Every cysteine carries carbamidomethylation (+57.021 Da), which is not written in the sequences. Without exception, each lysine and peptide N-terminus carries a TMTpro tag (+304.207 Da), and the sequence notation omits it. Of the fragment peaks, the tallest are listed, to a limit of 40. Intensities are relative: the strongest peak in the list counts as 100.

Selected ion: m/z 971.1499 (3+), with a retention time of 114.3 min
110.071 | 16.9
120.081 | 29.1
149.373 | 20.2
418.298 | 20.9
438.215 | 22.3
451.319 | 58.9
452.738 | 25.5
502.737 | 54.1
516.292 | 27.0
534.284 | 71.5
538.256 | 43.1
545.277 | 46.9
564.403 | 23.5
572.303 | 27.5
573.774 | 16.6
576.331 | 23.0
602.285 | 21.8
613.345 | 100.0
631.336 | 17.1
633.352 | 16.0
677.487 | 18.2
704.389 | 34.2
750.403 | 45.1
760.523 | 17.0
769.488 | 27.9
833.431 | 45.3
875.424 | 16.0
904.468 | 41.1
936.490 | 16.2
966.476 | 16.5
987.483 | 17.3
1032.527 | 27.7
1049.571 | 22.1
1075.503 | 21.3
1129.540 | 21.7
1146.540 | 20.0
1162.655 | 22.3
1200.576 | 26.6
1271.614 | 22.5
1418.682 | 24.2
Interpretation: AAEGAEAQGFSGLFAAYTDHPPPFR 0.99
Elemental formula: C127[13C]7H192N32[15N]2O39 | Monoisotopic mass: 2910.4261 Da | Taxon: Homo sapiens | Order taken from the database: A1-E3, G9-L13, T18-D19, P22-R25
Labelled peaks: 613.345 (y(5)) | 833.431 (b(6)) | 750.403 (y(6)) | 904.468 (b(7)) | 704.389 (b(5)) | 120.081 (F immonium) | 1032.527 (b(8)) | 516.292 (y(4)) | 1200.576 (y(10)) | 1418.682 (y(12)) | 576.331 (b(3)) | 1271.614 (y(11)) | 1129.540 (y(9)) | 110.071 (H immonium) | 966.476 (y(8)) | 633.352 (b(4))

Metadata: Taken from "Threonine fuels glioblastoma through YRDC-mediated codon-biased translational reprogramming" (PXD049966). The origin of the sample is Homo sapiens. Experimental condition: strain: GSC456; material: glioblastoma stem cells; health: glioblastoma; fraction: 04. Proteolysis: trypsin. Instrument and fragmentation method: Orbitrap Fusion Lumos, HCD.